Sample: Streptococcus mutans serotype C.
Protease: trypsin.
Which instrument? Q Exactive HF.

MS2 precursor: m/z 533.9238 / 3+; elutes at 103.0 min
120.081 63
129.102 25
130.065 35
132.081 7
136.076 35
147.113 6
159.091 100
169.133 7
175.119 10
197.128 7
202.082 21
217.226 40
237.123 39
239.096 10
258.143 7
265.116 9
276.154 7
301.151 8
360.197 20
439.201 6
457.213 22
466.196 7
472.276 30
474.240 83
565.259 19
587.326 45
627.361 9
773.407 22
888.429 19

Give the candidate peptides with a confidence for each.
#1 TYSNVFDWLNGQR [very high]

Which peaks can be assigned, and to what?
mz,ion
159.091,W immonium
474.240,y4
120.081,F immonium
587.326,y5
237.123,a2
136.076,Y immonium
457.213,y4-17
773.407,y6
202.082,internal SN
360.197,y3
565.259,b5
888.429,y7
175.119,y1
265.116,b2
301.151,internal SNV
466.196,b4

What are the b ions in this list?
b2, b4 and b5.

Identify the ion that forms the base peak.
Peak m/z 159.091 -> W immonium: the immonium ion of tryptophan.

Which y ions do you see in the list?
y1, y3, y4, y5, y6 and y7.